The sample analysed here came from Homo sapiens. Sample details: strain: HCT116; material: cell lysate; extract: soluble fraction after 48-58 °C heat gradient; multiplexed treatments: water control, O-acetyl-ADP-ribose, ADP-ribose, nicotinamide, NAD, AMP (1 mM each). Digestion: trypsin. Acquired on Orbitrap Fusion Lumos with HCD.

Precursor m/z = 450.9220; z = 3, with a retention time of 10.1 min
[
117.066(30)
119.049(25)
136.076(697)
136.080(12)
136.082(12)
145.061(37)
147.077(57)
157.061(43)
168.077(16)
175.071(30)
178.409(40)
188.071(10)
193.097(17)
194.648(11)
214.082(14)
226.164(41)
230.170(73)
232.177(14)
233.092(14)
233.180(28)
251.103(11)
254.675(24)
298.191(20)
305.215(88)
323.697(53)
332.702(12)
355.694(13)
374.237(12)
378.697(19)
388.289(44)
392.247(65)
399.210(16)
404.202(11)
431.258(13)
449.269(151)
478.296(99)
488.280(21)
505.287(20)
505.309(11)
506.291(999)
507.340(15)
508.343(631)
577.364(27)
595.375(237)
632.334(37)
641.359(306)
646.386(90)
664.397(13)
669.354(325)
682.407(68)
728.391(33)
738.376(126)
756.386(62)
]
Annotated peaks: y1++ +K(tmtpro) at 226.164, y2 +G at 508.343, y2++ at 254.675, y3 +S at 595.375, y3++ at 298.191, y4 +S at 682.407, b1 +(tmtpro)-S at 392.247, b2 +G at 449.269, b3 +G at 506.291, b4 +Y at 669.354, b5 +S at 756.386, y3-H2O at 577.364, y4-H2O at 664.397, y4-H2O++ at 332.702, b2-H2O at 431.258, b3-H2O at 488.280, b5-H2O at 738.376, a3 at 478.296, a4 at 641.359, a5 at 728.391, int(SG-CO) at 117.066, int(SG) at 145.061, int(SS-CO) at 147.077, int(SS-H2O) at 157.061, int(SS) at 175.071, int(YS-H2O) at 233.092, int(YS) at 251.103, imm Y at 136.076, intact tag at 305.215
Top hit: (tmtpro)-SGGYSSGK(tmtpro)
P(correct): 0.99
Formula: C46[13C]14H97N11[15N]4O19
Calculated mass: 1349.7436 Da
Precursor error: +0.4 ppm
Explained intensity: 88%
Cleavages seen: 7 of 7
From protein: Protein disulfide-isomerase A6 (PDIA6, Q15084)
Protein positions: 143-150
Organism: Homo sapiens
Order taken from the database: none